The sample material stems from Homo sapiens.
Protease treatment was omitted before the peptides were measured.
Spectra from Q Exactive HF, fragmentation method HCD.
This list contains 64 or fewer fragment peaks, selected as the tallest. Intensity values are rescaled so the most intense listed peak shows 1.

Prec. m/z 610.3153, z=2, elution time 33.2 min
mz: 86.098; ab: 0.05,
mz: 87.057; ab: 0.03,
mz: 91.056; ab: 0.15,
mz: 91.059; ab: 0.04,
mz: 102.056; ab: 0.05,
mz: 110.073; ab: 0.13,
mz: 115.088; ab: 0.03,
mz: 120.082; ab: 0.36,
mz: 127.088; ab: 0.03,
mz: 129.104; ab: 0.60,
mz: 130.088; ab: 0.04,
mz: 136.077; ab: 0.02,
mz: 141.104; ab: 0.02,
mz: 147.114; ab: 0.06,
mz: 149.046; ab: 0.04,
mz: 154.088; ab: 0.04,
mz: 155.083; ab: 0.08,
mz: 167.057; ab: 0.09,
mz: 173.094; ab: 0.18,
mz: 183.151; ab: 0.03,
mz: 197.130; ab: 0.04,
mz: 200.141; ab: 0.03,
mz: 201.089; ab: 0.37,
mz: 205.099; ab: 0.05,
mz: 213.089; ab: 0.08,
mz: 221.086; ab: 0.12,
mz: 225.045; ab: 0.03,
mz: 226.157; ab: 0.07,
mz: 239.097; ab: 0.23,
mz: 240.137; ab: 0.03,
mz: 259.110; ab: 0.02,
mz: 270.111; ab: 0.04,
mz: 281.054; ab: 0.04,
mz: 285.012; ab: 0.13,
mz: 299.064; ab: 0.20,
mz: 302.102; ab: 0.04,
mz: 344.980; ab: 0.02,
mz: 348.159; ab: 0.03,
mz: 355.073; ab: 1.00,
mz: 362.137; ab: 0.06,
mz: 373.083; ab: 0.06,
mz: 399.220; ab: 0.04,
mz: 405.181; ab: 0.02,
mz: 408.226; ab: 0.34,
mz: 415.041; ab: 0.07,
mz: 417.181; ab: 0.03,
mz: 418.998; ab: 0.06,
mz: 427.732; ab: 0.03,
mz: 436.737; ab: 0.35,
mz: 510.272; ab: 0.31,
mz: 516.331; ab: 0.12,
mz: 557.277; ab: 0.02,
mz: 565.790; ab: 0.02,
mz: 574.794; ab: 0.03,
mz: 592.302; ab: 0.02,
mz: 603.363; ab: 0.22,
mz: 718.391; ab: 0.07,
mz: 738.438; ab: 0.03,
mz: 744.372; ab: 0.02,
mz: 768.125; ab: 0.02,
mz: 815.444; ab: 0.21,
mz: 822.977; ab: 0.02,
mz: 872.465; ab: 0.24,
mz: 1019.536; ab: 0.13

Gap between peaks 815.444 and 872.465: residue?
They sit 57.021 apart, and that matches glycine (G) (residue mass 57.021).

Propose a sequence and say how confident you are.
AEFGPDSGGRVK, probability 99%

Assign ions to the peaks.
129.104 [y1-H2O]; 201.089 [b2]; 120.082 [immonium F]; 436.737 [y9(2+)]; 408.226 [y8(2+)]; 510.272 [y10(2+)]; 872.465 [y9]; 603.363 [y6]; 815.444 [y8]; 173.094 [a2]; 1019.536 [y10]; 516.331 [y5]; 155.083 [int GP]; 213.089 [int PD]; 718.391 [y7]; 147.114 [y1]; 102.056 [immonium E]; 205.099 [int FG]; 270.111 [int GPD]; 399.220 [y8-H2O(2+)]; 130.088 [y1-NH3]; 127.088 [int GP-CO]; 348.159 [b3]; 417.181 [int FGPD]; 427.732 [y9-H2O(2+)]; 574.794 [y11(2+)]; 405.181 [b4]; 565.790 [y11-H2O(2+)]

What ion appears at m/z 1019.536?
Ion y10 is the peak at m/z 1019.536: the last 10 residues (FGPDSGGRVK), charge 1+.

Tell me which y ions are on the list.
y1, y5, y6, y7, y8, y9, y10 and y11.

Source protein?
YEATS domain-containing protein 4 (YEATS4, O95619), residues 6 to 17.